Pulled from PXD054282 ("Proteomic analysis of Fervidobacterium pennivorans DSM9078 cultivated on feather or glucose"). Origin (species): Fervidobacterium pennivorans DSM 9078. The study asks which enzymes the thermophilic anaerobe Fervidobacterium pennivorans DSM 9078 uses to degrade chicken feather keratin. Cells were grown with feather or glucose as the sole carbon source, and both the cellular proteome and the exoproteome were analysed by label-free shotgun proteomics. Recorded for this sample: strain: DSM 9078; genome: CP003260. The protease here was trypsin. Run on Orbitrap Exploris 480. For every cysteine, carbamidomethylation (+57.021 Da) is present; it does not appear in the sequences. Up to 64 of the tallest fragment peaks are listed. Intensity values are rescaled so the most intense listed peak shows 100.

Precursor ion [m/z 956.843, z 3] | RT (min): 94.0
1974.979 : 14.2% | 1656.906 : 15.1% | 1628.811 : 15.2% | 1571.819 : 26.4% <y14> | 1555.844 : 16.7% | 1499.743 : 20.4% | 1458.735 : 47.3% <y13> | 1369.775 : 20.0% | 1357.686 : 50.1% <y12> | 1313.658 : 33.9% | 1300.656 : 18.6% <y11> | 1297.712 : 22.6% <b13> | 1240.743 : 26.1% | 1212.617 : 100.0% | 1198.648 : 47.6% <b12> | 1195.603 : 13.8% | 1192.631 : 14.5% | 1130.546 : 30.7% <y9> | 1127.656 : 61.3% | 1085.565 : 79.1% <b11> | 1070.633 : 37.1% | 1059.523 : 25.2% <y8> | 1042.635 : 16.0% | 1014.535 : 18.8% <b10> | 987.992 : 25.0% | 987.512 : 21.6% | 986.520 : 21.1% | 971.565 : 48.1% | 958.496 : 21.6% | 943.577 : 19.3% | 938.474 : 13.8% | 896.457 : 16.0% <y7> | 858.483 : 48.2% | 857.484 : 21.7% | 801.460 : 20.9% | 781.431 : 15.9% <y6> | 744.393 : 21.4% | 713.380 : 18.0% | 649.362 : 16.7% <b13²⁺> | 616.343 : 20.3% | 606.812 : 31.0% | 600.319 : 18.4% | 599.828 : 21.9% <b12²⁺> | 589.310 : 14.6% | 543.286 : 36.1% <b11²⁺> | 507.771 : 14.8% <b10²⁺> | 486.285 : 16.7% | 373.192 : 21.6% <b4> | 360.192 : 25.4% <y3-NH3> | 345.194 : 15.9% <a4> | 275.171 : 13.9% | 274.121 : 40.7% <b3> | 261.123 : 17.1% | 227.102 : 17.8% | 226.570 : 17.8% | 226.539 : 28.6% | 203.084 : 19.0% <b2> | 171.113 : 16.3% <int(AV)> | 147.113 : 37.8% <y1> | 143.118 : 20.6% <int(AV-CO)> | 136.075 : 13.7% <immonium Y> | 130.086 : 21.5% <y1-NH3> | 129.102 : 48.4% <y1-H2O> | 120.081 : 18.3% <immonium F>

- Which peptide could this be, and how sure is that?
  MAAVLKGEVDAIVLTGGLAYDKEFMVK
Reliability: 0.99
Probable co-eluting peptide: LRFGDVIGIVGIEGETPEELQNNIQK [z=3] - y2 275.171, b5 589.310, y5 616.343, b7 801.460, y7 857.484, b8 858.483, b9 971.565, y8 986.520, b10 1070.633, b11 1127.656, y10 1212.617, b12 1240.743, b13 1369.775, b15 1555.844